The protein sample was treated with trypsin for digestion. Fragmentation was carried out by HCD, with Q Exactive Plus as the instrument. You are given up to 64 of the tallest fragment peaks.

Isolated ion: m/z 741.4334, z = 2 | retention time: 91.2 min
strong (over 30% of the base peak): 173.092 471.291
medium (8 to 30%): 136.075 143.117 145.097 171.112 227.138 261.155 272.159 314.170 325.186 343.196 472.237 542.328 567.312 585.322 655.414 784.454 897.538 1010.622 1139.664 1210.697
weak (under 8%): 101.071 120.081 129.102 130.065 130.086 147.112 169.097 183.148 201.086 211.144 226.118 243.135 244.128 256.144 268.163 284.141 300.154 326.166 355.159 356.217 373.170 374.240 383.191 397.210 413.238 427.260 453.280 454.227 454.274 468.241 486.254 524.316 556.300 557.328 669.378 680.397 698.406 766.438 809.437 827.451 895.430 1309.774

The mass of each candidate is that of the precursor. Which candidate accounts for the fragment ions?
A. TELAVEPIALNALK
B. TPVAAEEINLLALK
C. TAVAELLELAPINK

Answer: C
Matched b and y ions: 1 for A, 2 for B and 19 for C.

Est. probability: 0.99
Explained peaks: 471.291 [y4], 173.092 [b2], 542.328 [y5], 272.159 [b3], 261.155 [y2], 897.538 [y8], 784.454 [y7], 145.097 [a2], 1010.622 [y9], 1210.697 [y11], 655.414 [y6], 343.196 [b4], 1139.664 [y10], 171.112 [internal-AV], 325.186 [b4-H2O], 143.117 [internal-AV-CO], 472.237 [b5], 585.322 [b6], 567.312 [b6-H2O], 314.170 [internal-AEL], 129.102 [y1-H2O], 827.451 [b8], 300.154 [internal-VAE], 147.112 [y1], 454.227 [b5-H2O], 201.086 [internal-AE], 244.128 [y2-NH3], 183.148 [internal-PI-CO], 356.217 [internal-ELL], 698.406 [b7], 169.097 [internal-AP], 211.144 [internal-PI], 453.280 [y4-H2O], 809.437 [b8-H2O], 1309.774 [y12], 557.328 [a6], 130.086 [y1-NH3], 374.240 [y3], 243.135 [internal-EL], 680.397 [b7-H2O], 766.438 [y7-H2O], 413.238 [internal-VAEL]